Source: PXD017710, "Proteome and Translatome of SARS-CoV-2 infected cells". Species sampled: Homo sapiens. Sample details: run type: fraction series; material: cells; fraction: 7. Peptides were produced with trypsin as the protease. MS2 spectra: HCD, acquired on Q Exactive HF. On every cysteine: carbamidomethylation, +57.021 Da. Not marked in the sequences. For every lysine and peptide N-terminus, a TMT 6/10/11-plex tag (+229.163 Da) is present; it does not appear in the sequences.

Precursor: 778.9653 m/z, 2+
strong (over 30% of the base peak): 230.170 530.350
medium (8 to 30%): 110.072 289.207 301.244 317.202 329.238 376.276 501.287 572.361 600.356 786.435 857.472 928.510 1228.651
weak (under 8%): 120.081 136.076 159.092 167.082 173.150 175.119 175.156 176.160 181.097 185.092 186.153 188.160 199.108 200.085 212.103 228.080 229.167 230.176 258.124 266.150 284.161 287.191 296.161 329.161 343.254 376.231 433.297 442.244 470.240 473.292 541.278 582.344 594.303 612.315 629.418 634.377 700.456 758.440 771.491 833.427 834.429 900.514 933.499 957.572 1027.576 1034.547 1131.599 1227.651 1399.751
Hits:
1) SPSVWAAVPGK (prob. 0.99)
Modifications: only the fixed ones; Calculated mass: 1555.9128 Da; Error: +2.1 ppm; Explained intensity: 72%; Bond coverage: 9 of 10; Protein match: Profilin-1 (PFN1, P07737); Location: 28-38; Species: Homo sapiens; Measured neutral mass: 1555.916 Da; Specificity: one end was not made by the enzyme
Peaks accounted for: 230.170 -> whole tag, 530.350 -> y(3), 317.202 -> b(1), 376.276 -> y(1), 600.356 -> b(4), 857.472 -> b(6), 928.510 -> b(7), 501.287 -> b(3), 289.207 -> a(1), 572.361 -> a(4), 786.435 -> b(5), 629.418 -> y(4), 159.092 -> immonium W, 266.150 -> int PSV-H2O, 433.297 -> y(2), 185.092 -> int PS, 329.161 -> int WAA, 473.292 -> a(3), 758.440 -> a(5), 700.456 -> y(5), 284.161 -> int PSV, 167.082 -> int PS-H2O, 258.124 -> int WA, 612.315 -> int PSVWAA, 1027.576 -> b(8), 771.491 -> y(6), 541.278 -> int PSVWA, 900.514 -> a(7), 957.572 -> y(7), 582.344 -> b(4)-H2O, 470.240 -> int PSVW